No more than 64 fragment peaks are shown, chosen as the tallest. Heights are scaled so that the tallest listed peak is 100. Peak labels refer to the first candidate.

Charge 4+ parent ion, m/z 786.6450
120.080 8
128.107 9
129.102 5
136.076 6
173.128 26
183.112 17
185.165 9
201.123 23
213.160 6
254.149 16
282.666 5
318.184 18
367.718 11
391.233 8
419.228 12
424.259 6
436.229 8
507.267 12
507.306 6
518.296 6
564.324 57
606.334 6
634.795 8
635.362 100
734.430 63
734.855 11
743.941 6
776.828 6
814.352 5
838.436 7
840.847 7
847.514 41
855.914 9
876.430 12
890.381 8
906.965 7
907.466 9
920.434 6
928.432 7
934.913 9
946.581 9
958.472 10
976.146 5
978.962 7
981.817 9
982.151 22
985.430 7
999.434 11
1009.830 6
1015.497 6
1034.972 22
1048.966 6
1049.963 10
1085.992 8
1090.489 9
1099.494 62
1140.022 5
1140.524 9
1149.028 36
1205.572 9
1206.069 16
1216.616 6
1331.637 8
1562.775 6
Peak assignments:
y4 507.31
y5 +G 564.32
y5^2 282.67
y6 +A 635.36
y6^2 318.18
y7 +V 734.43
y7^2 367.72
y8 +L 847.51
y8^2 424.26
y9 +V 946.58
y14 1562.78
y15^2 +I 838.44
y16^2 +H 906.97
y26^3 981.82
y27^3 +T 1015.50
b2 +VT 201.12
b4 +AF 419.23
b5 +V 518.30
b11 1216.62
b12 +N[+0.9840] 1331.64
b13^2 +H 734.86
b15^2 +IE 855.91
b16^2 +E 920.43
b18^2 +ND 1034.97
b19^2 +E 1099.49
b20^2 +V 1149.03
b21^2 +L 1205.57
y1-H2O 129.10
b2-H2O 183.11
b3-H2O 254.15
b19-H2O^2 1090.49
b20-H2O^2 1140.02
b20-NH3^2 1140.52
a2 173.13
a4 391.23
int VL-CO 185.17
int VL 213.16
Imm-F 120.08
y16^2 13C 907.47
y26^3 13C 982.15
b21^2 13C 1206.07
Suggested sequence: VTAFVPRDGC[+57.0215]LN[+0.9840]HIEENDEVLVAGFGRK, probability 0.95
PTMs: carbamidomethylation on C10 and deamidation on N12
Intensity explained: 80%
Backbone bonds with an ion: 17 of 27
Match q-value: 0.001
Protein: Small ribosomal subunit protein uS12 (LOC113494599, A0A7E5VKI7)
Measured neutral mass: 3142.551 Da

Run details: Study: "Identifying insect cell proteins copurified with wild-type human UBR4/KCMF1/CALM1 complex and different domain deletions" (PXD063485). Species: Trichoplusia ni. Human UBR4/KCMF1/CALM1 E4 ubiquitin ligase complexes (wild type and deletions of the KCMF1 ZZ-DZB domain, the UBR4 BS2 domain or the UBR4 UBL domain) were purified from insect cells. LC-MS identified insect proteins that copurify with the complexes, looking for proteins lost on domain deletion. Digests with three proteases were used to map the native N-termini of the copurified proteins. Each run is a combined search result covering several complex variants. Conditions of this sample: strain: High Five cells; material: purified recombinant human UBR4/KCMF1/CALM1 complex with copurified insect proteins; extract: HisTrap affinity and size-exclusion purification. Cleavage enzyme: trypsin. Note that the data were acquired on Orbitrap Exploris 480 with HCD fragmentation.